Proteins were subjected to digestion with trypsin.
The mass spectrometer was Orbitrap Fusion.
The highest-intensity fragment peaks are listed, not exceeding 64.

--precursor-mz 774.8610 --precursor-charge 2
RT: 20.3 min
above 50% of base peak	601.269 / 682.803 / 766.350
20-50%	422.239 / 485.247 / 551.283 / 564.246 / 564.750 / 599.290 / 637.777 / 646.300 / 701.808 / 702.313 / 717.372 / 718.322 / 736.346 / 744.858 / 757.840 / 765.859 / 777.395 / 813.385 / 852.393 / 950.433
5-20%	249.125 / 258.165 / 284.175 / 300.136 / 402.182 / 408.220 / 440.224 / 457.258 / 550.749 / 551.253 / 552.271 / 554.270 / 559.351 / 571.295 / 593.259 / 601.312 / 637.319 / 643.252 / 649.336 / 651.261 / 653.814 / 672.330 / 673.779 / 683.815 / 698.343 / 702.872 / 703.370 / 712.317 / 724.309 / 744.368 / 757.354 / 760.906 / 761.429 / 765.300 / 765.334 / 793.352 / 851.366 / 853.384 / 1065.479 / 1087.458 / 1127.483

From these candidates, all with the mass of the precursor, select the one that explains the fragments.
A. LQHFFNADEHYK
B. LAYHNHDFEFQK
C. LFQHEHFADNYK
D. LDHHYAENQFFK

Answer: B, LAYHNHDFEFQK. b and y ions matched: 2 for A, 16 for B, 3 for C and 2 for D.

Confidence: very strong
What each peak is:
- y3, 422.239
- y4, 551.283
- y5, 698.343
- y6, 813.385
- y7, 950.433
- y9(2+), 601.269
- y10(2+), 682.803
- y11(2+), 718.322
- b4, 485.247
- b5, 599.290
- b6, 736.346
- b7, 851.366
- b9, 1127.483
- b9(2+), 564.246
- b10(2+), 637.777
- b11(2+), 701.808
- a5, 571.295
- p-18(2+), 765.859
- p-17(2+), 766.350
- b9(2+) isotope, 564.750
- b11(2+) isotope, 702.313